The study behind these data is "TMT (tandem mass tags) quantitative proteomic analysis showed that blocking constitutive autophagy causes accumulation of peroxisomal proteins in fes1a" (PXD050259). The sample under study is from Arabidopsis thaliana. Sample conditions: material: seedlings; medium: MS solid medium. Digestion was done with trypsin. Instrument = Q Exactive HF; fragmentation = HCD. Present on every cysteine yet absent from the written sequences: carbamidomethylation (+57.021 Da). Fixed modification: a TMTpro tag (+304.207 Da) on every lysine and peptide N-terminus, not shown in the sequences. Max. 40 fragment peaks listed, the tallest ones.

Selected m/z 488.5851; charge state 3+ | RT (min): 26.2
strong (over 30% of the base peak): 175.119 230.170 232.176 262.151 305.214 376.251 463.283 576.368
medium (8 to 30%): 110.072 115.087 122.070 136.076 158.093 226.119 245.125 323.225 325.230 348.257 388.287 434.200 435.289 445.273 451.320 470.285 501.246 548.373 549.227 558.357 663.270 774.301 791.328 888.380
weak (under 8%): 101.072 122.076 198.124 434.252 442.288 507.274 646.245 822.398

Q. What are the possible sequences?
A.
* ASLPQNDGDSR: confident, 99%

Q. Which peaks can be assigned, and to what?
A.
| m/z | ion |
|---|---|
| 101.072 | imm(Q) |
| 158.093 | y1-NH3 |
| 175.119 | y1 |
| 198.124 | PQ-CO internal |
| 226.119 | PQ internal |
| 245.125 | y2-NH3 |
| 262.151 | y2 |
| 305.214 | intact tag |
| 348.257 | a1 |
| 376.251 | b1 |
| 434.200 | y4 |
| 435.289 | a2 |
| 445.273 | b2-H2O |
| 463.283 | b2 |
| 548.373 | a3 |
| 549.227 | y5 |
| 558.357 | b3-H2O |
| 576.368 | b3 |
| 646.245 | y6-NH3 |
| 663.270 | y6 |
| 774.301 | y7-NH3 |
| 791.328 | y7 |
| 888.380 | y8 |

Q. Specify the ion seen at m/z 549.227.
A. m/z 549.227 corresponds to y5, i.e. the last 5 residues (DGDSR), charge 1+.